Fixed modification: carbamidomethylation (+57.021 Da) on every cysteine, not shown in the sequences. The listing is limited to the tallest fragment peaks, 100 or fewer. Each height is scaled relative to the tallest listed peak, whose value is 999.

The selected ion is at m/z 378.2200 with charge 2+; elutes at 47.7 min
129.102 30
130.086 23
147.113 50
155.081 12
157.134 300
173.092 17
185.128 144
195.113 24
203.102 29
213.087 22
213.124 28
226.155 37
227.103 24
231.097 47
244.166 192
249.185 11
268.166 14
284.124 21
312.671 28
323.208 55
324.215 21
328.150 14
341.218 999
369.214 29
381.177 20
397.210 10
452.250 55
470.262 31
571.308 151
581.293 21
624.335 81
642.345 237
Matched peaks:
147.113,y1 +K
244.166,y2 +P
341.218,y3 +P
470.262,y4 +E
571.308,y5 +T
642.345,y6 +A
185.128,b2 +LA
129.102,y1-H2O
130.086,y1-NH3
226.155,y2-H2O
323.208,y3-H2O
452.250,y4-H2O
624.335,y6-H2O
312.671,y6-H2O 2+
268.166,b3-H2O
397.210,b4-H2O
157.134,a2
369.214,parent-H2O 2+
155.081,AT-H2O internal
173.092,AT internal
195.113,PP internal
203.102,TE-CO internal
213.087,TE-H2O internal
227.103,EP internal
231.097,TE internal
328.150,TEP internal
Assignment: LATEPPK, firm
Modified residues: none
Elemental formula: C34H58N8O11
Mass error: +3.9 ppm
Backbone bonds with an ion: 6 of 6
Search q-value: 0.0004
Source protein: Beta-crystallin B1 (CRYBB1, P53674)
Protein's organism: Homo sapiens
Precursor neutral mass: 754.425 Da
Peptide ends: one end was not made by the enzyme

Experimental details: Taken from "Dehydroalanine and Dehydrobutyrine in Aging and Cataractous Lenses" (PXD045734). Organism(s): Homo sapiens. Recorded for this sample: material: lens fiber cells; extract: urea-insoluble fraction; lens region: cortex. Protein cleavage by trypsin. The instrument in this experiment was Q Exactive; ions were fragmented by HCD.